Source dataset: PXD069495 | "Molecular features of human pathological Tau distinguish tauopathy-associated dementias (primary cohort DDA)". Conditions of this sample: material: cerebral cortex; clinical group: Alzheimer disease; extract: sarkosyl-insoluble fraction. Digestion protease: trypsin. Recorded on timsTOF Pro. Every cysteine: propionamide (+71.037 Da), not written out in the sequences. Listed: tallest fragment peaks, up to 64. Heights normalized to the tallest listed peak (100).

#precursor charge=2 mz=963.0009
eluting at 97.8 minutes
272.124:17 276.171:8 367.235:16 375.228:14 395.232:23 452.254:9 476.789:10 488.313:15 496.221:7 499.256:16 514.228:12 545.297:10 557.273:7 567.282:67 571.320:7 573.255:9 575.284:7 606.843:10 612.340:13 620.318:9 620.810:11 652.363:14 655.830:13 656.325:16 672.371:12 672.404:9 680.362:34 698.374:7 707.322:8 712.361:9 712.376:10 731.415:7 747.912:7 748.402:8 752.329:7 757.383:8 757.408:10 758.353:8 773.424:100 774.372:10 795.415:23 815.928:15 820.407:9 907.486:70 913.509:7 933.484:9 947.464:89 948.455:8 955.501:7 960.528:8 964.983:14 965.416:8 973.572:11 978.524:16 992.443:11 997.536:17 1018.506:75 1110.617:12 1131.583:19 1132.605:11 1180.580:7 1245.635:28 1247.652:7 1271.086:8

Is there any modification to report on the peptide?
Yes, the peptide bears cyclisation to pyroglutamate on the N-terminus.

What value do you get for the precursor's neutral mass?
1923.987 Da = 2 × (m/z − 1.00728).

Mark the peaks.
272.124 internal-VGD; 367.235 a4; 375.228 y3; 395.232 b4; 452.254 b5; 488.313 y4; 567.282 b6; 652.363 a7; 680.362 b7; 757.383 y14-NH3²⁺; 773.424 y7; 907.486 b9; 947.464 y8; 960.528 b10-H2O; 978.524 b10; 1018.506 y9; 1131.583 y10; 1245.635 y11

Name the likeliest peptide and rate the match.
{"[Gln->pyro-Glu]-QAIVGDINIACPGMLDLK": "99%"}

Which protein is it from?
Acyl-CoA-binding domain-containing protein 7 (ACBD7, Q8N6N7), residues 35 to 52.

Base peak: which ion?
m/z 773.424, ion y7, the last 7 residues (PGMLDLK), charge 1+.